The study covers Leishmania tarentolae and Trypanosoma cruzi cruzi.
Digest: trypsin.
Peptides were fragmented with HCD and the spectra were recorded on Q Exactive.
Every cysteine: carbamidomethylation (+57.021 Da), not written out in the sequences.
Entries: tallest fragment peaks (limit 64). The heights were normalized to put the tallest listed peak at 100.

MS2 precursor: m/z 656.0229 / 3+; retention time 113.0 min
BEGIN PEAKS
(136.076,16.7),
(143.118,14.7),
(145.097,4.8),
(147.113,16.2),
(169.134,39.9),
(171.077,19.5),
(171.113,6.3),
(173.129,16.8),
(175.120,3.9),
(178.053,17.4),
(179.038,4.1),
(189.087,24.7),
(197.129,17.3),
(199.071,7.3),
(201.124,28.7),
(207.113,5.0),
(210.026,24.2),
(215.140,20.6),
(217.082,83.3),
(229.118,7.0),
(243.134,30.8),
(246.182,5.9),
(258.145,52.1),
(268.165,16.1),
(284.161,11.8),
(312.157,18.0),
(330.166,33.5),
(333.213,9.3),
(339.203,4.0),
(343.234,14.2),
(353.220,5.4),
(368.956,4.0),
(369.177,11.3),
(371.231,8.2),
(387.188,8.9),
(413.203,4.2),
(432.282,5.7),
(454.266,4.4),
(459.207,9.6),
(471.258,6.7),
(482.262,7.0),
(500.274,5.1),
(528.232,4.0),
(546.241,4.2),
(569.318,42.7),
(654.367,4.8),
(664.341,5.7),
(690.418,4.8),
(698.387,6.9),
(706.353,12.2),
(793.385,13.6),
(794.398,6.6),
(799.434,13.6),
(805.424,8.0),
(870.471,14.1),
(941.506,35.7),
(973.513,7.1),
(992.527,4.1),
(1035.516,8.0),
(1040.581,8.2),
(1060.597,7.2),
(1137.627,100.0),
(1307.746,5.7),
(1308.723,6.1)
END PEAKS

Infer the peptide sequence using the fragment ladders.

The precursor's neutral mass is 1965.047 Da, given m/z 656.0229 and charge 3+.

y series, C-terminal end first, starting from the mass of water plus a proton (19.018):
y1 147.113: +128.095 = K
y2 246.182: +99.069 = V
y3 333.213: +87.031 = S
y4 432.282: +99.069 = V
y6 698.387: +266.105 = perhaps E + H (order unknown)
y7 799.434: +101.047 = T
y8 870.471: +71.037 = A
y9 941.506: +71.035 = A
y10 1040.581: +99.075 = V
y11 1137.627: +97.046 = P
From the final y ion to the full peptide (MH+): 828.43 = a gap (residues unknown)

Start at 1.007 (a proton) and follow the b series from the N-terminus:
b2 217.082: +216.075 = perhaps D + T, or E + S (order unknown)
b3 330.166: +113.084 = L/I
b4 459.207: +129.041 = E
b5 546.241: +87.034 = S

From b 546.241, y 1137.627 and the neutral mass: 283.19 = a gap (residues unknown)

Partial sequence: <216.075>LES<283.19>PVAAT<266.105>VSVK. Each L may be isoleucine.

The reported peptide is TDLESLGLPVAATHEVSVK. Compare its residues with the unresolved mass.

Gap 216.075 -> TD (216.075)
Gap 283.19 -> LGL (283.190)
Gap 266.105 -> HE (266.102)
Total: 1965.042 Da calculated, 1965.047 Da from the precursor.

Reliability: high
What each peak is:
* 147.113 = y1+
* 246.182 = y2+
* 333.213 = y3+
* 432.282 = y4+
* 698.387 = y6+
* 799.434 = y7+
* 870.471 = y8+
* 941.506 = y9+
* 471.258 = y9++
* 1040.581 = y10+
* 1137.627 = y11+
* 569.318 = y11++
* 654.367 = y13++
* 217.082 = b2+
* 330.166 = b3+
* 459.207 = b4+
* 546.241 = b5+
* 199.071 = b2-H2O+
* 312.157 = b3-H2O+
* 528.232 = b5-H2O+
* 189.087 = a2+
* 143.118 = int(LG-CO)
* 169.134 = int(PV-CO)
* 171.113 = int(LG)
* 173.129 = int(SL-CO)
* 197.129 = int(PV)
* 201.124 = int(SL)
* 215.140 = int(LE-CO)
* 229.118 = int(DL)
* 243.134 = int(LE)
* 258.145 = int(SLG)
* 268.165 = int(GLP)
* 339.203 = int(PVAA)
* 371.231 = int(SLGL)
* 387.188 = int(ESLG)